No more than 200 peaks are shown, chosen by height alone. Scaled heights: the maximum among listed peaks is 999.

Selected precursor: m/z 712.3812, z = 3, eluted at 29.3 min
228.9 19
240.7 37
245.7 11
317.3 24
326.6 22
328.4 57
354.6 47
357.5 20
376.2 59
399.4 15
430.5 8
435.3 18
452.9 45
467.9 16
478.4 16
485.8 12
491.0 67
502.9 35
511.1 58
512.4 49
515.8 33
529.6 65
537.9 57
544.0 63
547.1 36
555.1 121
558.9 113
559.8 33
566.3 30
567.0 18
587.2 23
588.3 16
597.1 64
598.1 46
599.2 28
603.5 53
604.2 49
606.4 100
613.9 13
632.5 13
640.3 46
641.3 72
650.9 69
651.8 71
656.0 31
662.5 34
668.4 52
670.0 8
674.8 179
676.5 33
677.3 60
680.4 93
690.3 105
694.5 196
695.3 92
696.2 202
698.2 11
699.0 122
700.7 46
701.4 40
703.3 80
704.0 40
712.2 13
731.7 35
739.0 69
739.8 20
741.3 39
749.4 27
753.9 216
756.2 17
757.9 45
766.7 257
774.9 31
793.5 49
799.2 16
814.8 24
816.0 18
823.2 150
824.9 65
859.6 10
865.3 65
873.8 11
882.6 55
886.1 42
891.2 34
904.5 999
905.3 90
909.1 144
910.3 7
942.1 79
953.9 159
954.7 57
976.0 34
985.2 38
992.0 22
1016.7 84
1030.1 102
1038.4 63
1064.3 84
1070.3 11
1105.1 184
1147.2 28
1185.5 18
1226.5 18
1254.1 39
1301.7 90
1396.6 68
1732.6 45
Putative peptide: NNVYIALNKPVGITC[+57.0215]TTEK
Reliability: 0.99
Modified residues: carbamidomethylation on C15; Error: +5.9 ppm; Intensity explained: 37%; Neutral mass: 2134.122 Da; Stretches of unproven order: A6-K9, P10-V11, G12-I13, T14-K19
Ions assigned:
mz,ion
491.0,b4
555.1,b10-H2O^2
604.2,b5
690.3,b13-NH3^2 or b13-H2O^2
699.0,b13^2
739.0,y6
766.7,y14^2
823.2,y15^2
904.5,y16^2
909.1,y8
910.3,y8 13C
953.9,y17^2
1030.1,b9
1105.1,y10
1396.6,b13

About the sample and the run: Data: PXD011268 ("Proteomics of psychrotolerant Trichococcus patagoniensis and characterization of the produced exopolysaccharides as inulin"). The material is from Trichococcus patagoniensis. The sample: strain: DSM 18806T; material: cells; treatment: growth at 30 °C; extract: French press lysate, in-gel tryptic digest; fraction: gel slice c. The digest was prepared with trypsin. The fragmentation method was CID, and the measurements were made on LTQ Orbitrap. The fragment scans are low resolution (about ±0.5 m/z).